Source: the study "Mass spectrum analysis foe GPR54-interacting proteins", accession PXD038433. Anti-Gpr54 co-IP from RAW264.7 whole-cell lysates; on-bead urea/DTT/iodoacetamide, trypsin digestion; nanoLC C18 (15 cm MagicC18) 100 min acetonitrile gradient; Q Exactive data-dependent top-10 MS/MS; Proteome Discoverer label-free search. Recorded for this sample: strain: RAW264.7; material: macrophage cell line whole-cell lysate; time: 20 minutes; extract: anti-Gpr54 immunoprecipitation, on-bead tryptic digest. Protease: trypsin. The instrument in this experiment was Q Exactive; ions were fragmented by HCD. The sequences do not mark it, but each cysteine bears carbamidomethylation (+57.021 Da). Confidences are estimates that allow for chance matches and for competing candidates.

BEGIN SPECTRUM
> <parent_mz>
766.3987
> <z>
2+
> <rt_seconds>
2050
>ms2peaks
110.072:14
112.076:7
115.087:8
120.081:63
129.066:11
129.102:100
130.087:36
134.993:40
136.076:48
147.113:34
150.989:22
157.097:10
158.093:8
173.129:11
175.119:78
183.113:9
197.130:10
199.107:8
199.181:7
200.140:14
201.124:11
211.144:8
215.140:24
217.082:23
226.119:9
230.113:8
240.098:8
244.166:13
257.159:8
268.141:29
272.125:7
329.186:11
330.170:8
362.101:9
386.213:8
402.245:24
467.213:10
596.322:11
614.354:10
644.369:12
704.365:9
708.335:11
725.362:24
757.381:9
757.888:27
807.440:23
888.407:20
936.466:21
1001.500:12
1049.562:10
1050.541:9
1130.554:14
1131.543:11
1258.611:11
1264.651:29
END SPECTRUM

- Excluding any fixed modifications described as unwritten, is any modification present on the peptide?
  Yes. What should be reported: cyclisation to pyroglutamate on the N-terminus.

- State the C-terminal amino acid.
  R, that is, arginine.

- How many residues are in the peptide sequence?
  12 residues in total.

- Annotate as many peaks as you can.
  immonium Y at 136.076; y1-NH3 at 158.093; int(SL-CO) at 173.129; y1 at 175.119; int(SL-H2O) at 183.113; int(SL) at 201.124; y2-NH3 at 257.159; b2 at 268.141; y3 at 402.245; b5 at 596.322; y5 at 644.369; b6-NH3 at 708.335; b6 at 725.362; parent-H2O++ at 757.381; parent-NH3++ at 757.888; y6 at 807.440; b7 at 888.407; y7 at 936.466; b8 at 1001.500; y8 at 1049.562; b9 at 1130.554; b10 at 1258.611; y10 at 1264.651

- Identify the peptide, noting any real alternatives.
    (pyro)-QRQSLEYLEQVR [0.99]

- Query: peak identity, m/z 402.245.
  The signal at m/z 402.245 is annotated y3: the last 3 residues (QVR), charge 1+.

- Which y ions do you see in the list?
  y1, y3, y5, y6, y7, y8 and y10.

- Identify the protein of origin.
  GTP-binding protein 4 (Gtpbp4, Q99ME9), residues 144 to 155.

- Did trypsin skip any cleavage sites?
  1 in total, after R2.